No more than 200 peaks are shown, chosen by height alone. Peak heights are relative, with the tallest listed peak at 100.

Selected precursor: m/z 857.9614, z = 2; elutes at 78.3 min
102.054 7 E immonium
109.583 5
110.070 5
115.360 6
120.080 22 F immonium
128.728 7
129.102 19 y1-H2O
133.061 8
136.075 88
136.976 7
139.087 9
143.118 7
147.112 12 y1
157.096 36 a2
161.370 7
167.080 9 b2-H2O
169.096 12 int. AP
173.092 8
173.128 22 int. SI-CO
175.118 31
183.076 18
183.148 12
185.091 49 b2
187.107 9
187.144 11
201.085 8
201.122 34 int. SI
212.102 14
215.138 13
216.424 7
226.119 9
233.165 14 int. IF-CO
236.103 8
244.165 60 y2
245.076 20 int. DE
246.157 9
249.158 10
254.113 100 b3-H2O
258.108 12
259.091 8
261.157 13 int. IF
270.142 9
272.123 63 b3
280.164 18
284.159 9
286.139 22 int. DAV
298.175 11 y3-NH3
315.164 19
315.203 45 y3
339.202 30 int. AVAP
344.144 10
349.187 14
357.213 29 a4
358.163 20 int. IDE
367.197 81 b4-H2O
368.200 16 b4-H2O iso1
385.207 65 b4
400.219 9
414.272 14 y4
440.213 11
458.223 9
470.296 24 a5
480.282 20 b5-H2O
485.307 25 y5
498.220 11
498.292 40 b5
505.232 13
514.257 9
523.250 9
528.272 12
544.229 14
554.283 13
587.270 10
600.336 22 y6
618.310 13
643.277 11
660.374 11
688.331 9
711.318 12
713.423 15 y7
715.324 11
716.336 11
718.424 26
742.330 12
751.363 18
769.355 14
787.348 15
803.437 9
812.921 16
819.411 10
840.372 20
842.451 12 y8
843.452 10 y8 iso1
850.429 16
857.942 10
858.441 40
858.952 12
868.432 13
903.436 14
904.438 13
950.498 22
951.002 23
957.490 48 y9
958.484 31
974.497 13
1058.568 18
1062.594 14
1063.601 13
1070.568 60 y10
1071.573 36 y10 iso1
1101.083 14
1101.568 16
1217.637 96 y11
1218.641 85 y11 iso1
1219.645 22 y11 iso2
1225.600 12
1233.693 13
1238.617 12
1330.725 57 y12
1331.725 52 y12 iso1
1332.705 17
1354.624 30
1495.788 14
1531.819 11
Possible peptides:
  SPSIIFIDEIDAVAPK 99%
Modified residues: none
Intensity explained: 56%
Bond coverage: 14 of 15
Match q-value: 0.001
Observed mass: 1713.908 Da
Specificity: one end was not made by the enzyme

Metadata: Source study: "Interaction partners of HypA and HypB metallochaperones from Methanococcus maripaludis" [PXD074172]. The sample originates from Methanococcus maripaludis. Experimental condition: material: Strep-Tactin affinity-purified protein complexes. Enzymatic digestion was performed using trypsin. Measured on Orbitrap Fusion Lumos.